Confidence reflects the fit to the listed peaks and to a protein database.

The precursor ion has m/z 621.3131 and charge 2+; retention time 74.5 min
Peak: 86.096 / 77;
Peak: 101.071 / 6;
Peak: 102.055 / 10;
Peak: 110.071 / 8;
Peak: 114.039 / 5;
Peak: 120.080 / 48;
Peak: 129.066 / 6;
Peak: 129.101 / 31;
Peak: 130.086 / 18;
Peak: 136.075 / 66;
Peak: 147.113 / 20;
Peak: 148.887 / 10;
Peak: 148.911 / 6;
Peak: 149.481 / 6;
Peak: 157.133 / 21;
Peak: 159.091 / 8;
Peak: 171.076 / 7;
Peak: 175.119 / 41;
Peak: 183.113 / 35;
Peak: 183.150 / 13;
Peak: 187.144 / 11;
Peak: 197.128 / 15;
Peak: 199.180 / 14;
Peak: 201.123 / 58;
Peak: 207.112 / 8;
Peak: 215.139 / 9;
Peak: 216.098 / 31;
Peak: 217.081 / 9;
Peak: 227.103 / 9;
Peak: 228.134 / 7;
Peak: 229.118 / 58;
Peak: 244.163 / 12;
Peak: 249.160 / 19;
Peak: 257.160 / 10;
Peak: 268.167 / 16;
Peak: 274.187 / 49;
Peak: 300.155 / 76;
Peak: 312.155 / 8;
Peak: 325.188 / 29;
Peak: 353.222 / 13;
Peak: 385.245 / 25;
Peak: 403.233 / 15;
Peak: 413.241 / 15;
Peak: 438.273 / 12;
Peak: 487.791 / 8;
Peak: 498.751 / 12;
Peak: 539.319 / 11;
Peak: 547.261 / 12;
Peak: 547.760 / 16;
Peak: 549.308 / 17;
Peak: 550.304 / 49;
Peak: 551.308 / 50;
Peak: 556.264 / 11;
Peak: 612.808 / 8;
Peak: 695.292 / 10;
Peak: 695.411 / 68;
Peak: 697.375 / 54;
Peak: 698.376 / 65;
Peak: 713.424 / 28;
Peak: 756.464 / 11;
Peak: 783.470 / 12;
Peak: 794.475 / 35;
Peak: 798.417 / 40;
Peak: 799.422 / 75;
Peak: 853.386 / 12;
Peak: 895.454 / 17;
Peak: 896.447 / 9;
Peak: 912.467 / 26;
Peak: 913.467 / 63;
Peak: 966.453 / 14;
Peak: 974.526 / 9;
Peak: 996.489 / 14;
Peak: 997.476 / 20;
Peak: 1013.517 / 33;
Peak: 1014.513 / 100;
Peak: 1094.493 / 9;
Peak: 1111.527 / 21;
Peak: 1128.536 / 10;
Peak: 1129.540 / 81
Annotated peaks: 86.096 -> L/I immonium, 120.080 -> F immonium, 175.119 -> y1, 201.123 -> a2, 229.118 -> b2, 257.160 -> y2-NH3, 274.187 -> y2, 312.155 -> b3-H2O, 403.233 -> y3, 498.751 -> y8-NH3^2, 550.304 -> y4, 556.264 -> y9-NH3^2, 612.808 -> prec-NH3^2, 697.375 -> y5, 798.417 -> y6, 912.467 -> y7, 996.489 -> y8-NH3, 1013.517 -> y8, 1111.527 -> y9-NH3, 1128.536 -> y9
Best hit: IDTNTFFQ(+0.98)VR
ID confidence: very strong, 99%
Modified residues: deamidation on Q8
Formula: C56H84N14O18
Precursor error: +2.3 ppm
Explained intensity: 32%
Cleavages seen: 9 of 9
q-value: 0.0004
Organism: Pisum sativum
Observed mass: 1240.612 Da
Order taken from the database: none

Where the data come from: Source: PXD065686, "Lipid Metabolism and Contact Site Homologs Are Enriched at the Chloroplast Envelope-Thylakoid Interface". The sample under study is from Lathyrus oleraceus. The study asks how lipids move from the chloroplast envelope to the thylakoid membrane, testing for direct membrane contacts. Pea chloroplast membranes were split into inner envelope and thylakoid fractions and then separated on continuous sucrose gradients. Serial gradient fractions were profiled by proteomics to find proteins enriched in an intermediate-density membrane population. The sample: material: chloroplast membrane fraction; extract: sucrose gradient membrane fraction, in-gel tryptic digest. Proteins were proteolysed with trypsin. Data were collected on Orbitrap Eclipse.